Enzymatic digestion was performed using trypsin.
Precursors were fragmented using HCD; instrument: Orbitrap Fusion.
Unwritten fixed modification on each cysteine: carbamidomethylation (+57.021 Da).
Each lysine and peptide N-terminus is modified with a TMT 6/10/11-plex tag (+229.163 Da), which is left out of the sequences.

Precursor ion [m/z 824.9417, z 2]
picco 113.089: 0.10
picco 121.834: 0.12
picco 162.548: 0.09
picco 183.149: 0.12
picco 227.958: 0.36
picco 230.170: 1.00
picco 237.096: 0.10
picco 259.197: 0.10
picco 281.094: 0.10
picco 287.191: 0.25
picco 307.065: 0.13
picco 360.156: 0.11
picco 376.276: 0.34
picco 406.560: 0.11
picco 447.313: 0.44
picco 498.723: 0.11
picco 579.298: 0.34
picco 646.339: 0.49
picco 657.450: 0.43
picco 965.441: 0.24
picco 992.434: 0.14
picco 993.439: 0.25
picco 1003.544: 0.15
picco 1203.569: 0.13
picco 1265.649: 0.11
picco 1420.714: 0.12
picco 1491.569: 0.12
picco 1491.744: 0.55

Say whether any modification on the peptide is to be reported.
The answer is no.

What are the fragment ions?
whole tag: 230.17
b4: 646.34
y2: 447.31
y4: 657.45
y1: 376.28
b1: 287.19
y7: 1003.54
b7: 992.43
PFD internal: 360.16
y9: 1265.65
a1: 259.20

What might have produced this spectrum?
1) GPFDEGCPIAK (prob. 99%)

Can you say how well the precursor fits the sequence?
By calculation the m/z is 824.9421, which means an error of -0.5 ppm.

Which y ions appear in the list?
y1, y2, y4, y7 and y9.